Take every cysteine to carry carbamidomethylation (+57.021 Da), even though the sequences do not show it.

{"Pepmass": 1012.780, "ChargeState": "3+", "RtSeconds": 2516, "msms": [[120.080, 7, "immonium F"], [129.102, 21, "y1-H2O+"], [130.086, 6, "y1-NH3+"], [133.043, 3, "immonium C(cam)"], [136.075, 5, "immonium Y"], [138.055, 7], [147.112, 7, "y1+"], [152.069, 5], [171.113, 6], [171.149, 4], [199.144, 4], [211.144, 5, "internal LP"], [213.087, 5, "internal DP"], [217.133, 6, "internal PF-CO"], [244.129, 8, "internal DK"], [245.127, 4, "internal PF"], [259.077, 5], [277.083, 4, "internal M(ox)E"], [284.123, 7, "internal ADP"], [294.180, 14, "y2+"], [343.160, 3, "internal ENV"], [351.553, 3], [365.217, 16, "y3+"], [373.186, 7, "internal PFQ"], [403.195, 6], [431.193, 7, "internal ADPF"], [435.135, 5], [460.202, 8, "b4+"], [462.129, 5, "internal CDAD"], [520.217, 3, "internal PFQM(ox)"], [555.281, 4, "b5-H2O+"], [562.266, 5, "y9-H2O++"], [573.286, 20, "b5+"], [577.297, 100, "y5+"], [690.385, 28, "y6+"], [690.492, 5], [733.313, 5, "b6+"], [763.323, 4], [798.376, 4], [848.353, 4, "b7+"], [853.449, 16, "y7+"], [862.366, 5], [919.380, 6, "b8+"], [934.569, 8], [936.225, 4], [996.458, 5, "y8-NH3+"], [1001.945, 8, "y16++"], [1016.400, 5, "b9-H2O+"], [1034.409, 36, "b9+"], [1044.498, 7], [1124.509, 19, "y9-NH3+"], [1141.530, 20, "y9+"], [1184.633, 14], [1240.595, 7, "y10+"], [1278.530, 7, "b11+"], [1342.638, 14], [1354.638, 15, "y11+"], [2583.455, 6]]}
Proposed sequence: TDDKICDADPFQM(ox)ENVQCYLPDAFK
Conf.: 90%
Molecular formula: C130H194N32O46S3; Explained intensity: 80%; Bond coverage: 16 of 24; Protein match: Adhesion G protein-coupled receptor L1 (ADGRL1, O94910); Residues: 66-90; Measured neutral mass: 3035.318 Da; Order taken from the database: T1-K4, P10-F11, Q12-E14, Q17-C18, P21-D22

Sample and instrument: Sample: Homo sapiens. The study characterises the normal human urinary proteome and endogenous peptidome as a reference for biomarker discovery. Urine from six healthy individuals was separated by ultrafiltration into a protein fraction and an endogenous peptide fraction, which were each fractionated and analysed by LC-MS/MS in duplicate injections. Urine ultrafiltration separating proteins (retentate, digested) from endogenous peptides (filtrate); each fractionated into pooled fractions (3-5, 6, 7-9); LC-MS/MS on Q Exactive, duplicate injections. Sample details: material: urine; clinical group: healthy; extract: protein fraction (ultrafiltration retentate, digested); fraction: fraction 3-5; method: LC-MS/MS, Q Exactive. Peptide fragmentation: HCD.